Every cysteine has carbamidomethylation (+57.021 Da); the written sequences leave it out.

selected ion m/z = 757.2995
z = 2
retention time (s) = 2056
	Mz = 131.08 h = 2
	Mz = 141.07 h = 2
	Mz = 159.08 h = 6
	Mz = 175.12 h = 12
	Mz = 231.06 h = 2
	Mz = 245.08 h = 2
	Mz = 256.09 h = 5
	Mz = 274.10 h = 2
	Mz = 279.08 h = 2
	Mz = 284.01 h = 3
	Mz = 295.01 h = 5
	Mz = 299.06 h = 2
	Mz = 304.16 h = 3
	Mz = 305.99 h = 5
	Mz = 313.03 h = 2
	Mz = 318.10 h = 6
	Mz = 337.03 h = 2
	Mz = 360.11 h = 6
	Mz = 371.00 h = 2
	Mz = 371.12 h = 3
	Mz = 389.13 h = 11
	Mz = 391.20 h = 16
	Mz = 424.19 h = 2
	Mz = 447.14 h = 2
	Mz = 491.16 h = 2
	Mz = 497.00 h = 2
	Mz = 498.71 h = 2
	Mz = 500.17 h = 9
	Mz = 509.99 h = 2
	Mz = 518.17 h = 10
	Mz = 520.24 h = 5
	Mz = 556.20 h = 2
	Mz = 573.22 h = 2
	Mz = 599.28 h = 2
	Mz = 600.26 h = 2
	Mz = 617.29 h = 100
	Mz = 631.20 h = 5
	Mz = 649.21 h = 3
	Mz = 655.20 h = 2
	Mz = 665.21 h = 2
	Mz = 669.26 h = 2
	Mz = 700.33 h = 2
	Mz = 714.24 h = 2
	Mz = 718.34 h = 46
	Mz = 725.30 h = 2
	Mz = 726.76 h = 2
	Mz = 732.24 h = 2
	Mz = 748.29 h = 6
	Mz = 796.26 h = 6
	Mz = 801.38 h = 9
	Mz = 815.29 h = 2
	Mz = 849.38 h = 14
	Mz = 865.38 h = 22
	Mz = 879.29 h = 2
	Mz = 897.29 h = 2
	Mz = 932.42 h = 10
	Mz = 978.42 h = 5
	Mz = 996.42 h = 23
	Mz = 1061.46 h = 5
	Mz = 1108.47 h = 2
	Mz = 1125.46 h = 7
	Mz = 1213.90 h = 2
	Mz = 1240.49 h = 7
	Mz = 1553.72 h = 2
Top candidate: ASDDEMM(+15.99)TPESER (60%) / ASDDEM(+15.99)MTPESER (40%)
Taxon: Homo sapiens
Ions assigned for the leading candidate: 131.08 a2, 141.07 b2-H2O, 159.08 b2, 175.12 y1, 231.06 internal DD, 245.08 internal DE, 256.09 b3-H2O, 274.10 b3, 279.08 internal MM(+15.99), 304.16 y2, 318.10 internal SDD, 360.11 internal DDE, 371.12 b4-H2O, 389.13 b4, 391.20 y3, 424.19 y7-H2O++, 447.14 internal SDDE, 498.71 y8++, 500.17 b5-H2O, 518.17 b5, 520.24 y4, 599.28 y5-H2O, 600.26 y5-NH3, 617.29 y5, 631.20 b6-H2O, 649.21 b6, 669.26 y11-H2O++, 700.33 y6-H2O, 718.34 y6, 748.29 p-H2O++, 796.26 b7, 801.38 y7-CH4SO, 865.38 y7, 879.29 b8-H2O, 932.42 y8-CH4SO, 978.42 y8-H2O, 996.42 y8, 1061.46 y9-CH4SO, 1125.46 y9, 1240.49 y10

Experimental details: The material is from Homo sapiens. The protein sample was treated with trypsin for digestion. Acquired with HCD fragmentation.